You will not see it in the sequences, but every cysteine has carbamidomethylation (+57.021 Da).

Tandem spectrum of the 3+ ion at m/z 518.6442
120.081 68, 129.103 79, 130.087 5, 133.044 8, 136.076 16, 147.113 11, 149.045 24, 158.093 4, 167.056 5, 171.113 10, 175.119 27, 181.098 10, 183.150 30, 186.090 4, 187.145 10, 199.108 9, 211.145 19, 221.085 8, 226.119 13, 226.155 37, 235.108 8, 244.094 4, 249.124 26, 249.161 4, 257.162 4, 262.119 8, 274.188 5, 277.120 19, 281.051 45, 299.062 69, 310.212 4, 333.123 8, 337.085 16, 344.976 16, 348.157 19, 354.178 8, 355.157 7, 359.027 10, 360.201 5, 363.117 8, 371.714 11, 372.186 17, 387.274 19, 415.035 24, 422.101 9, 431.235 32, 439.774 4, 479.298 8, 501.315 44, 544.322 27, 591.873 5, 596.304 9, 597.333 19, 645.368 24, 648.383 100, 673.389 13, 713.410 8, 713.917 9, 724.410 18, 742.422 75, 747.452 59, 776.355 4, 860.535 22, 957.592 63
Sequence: KNEPKPLVFNIVR
Conf.: firm
Bonds covered: 10 of 12
Observed mass: 1552.911 Da
Order not fixed by the main ion series: N2-E3, P4-K5
Ion assignments: imm F at 120.08; y1-NH3 at 158.09; y1 at 175.12; b2-NH3 at 226.12; y2-NH3 at 257.16; y2 at 274.19; internal-PLV at 310.21; b3-H2O at 354.18; b3-NH3 at 355.16; b3 at 372.19; y3 at 387.27; y8(2+) at 479.30; y4 at 501.32; y10(2+) at 591.87; b5 at 597.33; y5 at 648.38; y12(2+) at 713.41; y12(2+) M+1 at 713.92; y6 at 747.45; y7 at 860.54; y8 at 957.59
Another precursor seems to contribute: FEAMCATPTLANAR/3 at m/z 518.25, with b2 at 277.12; b3 at 348.16; y3 at 360.20; y4 at 431.24; y5 at 544.32; y6 at 645.37; y7 at 742.42

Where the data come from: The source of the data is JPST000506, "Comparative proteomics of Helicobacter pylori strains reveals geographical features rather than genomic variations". Sample details: organism: Helicobacter pylori. enzyme=trypsin.